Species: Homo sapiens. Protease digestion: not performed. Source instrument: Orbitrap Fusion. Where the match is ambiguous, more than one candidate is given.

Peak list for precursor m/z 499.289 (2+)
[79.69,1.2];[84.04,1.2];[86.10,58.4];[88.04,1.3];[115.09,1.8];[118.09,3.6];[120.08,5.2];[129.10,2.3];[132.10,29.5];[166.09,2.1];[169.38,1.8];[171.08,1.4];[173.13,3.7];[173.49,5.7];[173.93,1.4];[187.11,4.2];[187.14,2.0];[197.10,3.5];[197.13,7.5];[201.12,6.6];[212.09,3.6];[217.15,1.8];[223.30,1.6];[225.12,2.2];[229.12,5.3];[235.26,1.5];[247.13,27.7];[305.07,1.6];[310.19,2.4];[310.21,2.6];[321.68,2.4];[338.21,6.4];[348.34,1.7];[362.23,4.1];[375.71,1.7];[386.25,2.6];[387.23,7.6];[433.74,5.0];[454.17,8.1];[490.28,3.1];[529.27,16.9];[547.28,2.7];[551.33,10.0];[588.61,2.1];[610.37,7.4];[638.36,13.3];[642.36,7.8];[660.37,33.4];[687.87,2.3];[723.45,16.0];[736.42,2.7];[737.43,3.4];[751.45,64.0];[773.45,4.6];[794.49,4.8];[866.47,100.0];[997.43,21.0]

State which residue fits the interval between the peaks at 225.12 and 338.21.
The distance between the peaks is 113.09, which fits the residue mass of leucine or isoleucine (L/I), 113.08.

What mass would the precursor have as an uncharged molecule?
996.563 Da, obtained as 2 × (m/z − 1.00728).

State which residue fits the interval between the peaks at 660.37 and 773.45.
Observed difference: 113.08. Matching residue: leucine or isoleucine (L/I). Residue mass: 113.08.

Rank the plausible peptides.
[Gln->pyro-Glu]-QLLGRSIDL
Match probability: 99%

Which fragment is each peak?
132.10 = y1+; 247.13 = y2+; 660.37 = y6+; 773.45 = y7+; 387.23 = y7++; 225.12 = b2+; 338.21 = b3+; 551.33 = b5+; 638.36 = b6+; 751.45 = b7+; 866.47 = b8+; 433.74 = b8++; 229.12 = y2-H2O+; 642.36 = y6-H2O+; 321.68 = y6-H2O++; 84.04 = a1+; 197.13 = a2+; 310.21 = a3+; 610.37 = a6+; 723.45 = a7+; 490.28 = prec-H2O++; 173.13 = internal-SI-CO; 201.12 = internal-SI; 86.10 = Imm-L/I; 88.04 = Imm-D

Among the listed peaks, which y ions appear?
y1, y2, y6 and y7.

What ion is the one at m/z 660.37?
mz=660.37; ion=y6+; description=the last 6 residues (GRSIDL), charge 1+